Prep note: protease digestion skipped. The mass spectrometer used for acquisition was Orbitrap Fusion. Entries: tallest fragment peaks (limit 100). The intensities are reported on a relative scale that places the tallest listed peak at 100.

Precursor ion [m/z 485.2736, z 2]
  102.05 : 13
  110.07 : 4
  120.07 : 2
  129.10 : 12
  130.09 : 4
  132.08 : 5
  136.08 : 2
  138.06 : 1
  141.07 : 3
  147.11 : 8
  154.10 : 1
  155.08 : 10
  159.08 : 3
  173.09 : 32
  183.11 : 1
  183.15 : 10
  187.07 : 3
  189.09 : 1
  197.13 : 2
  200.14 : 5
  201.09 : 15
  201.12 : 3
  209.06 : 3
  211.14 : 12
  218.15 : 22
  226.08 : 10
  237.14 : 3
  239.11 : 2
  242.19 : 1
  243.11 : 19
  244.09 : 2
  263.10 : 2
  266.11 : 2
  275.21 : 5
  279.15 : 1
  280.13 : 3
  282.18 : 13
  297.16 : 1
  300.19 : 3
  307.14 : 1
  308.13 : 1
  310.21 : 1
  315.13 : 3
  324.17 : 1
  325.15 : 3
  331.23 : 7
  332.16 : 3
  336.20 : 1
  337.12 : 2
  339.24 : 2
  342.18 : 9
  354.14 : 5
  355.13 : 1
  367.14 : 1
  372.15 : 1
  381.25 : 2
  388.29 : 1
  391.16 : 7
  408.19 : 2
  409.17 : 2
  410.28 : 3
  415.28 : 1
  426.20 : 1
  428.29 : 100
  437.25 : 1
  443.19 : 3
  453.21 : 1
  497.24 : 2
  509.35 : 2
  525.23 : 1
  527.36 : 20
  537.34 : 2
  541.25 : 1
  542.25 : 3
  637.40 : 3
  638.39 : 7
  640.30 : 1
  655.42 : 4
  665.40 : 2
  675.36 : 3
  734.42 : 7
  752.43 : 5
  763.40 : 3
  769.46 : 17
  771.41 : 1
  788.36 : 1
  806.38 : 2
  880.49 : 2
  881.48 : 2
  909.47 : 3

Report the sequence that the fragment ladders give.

The precursor at m/z 485.2736 with charge 2+ has a neutral mass of 968.533 Da.

In the y series, reading runs from the C-terminus and begins at water plus a proton (19.018):
y1 147.11: +128.09 = K
y2 218.15: +71.04 = A
y3 331.23: +113.08 = L/I
y4 428.29: +97.06 = P
y5 527.36: +99.07 = V
y6 655.42: +128.06 = Q
y7 769.46: +114.04 = N
Remaining mass between the last y ion and MH+: 200.08 = a gap, perhaps A + E, or C + P

b series, N-terminal end first, starting from the mass of a proton (1.007):
b2 201.09: +200.08 = a gap, perhaps A + E
b3 315.13: +114.04 = N
b4 443.19: +128.06 = Q

These singly charged ions give only part of the sequence: {200.08}NQVPLAK. Read L as L or I.

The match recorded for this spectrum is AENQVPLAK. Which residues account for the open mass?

AE accounts for the 200.08 gap (calc. 200.080).
Its calculated mass is 968.529 Da, and the precursor gives 968.533.

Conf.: 99%
Peak annotations: Imm-E at 102.05, y1-H2O at 129.10, y1-NH3 at 130.09, y1 at 147.11, a2 at 173.09, internal PL-CO at 183.15, internal VP at 197.13, y2-H2O at 200.14, b2 at 201.09, y2-NH3 at 201.12, internal PL at 211.14, y2 at 218.15, internal EN-H2O at 226.08, internal NQ at 243.11, internal EN at 244.09, internal PLA at 282.18, internal VPL at 310.21, b3 at 315.13, y3 at 331.23, internal NQV at 342.18, internal ENQ-H2O at 354.14, internal ENQ at 372.15, internal VPLA at 381.25, y4-H2O at 410.28, y4 at 428.29, b4 at 443.19, b5-NH3 at 525.23, y5 at 527.36, y6-NH3 at 638.39, y6 at 655.42, y7-NH3 at 752.43, y7 at 769.46, y8-H2O at 880.49, y8-NH3 at 881.48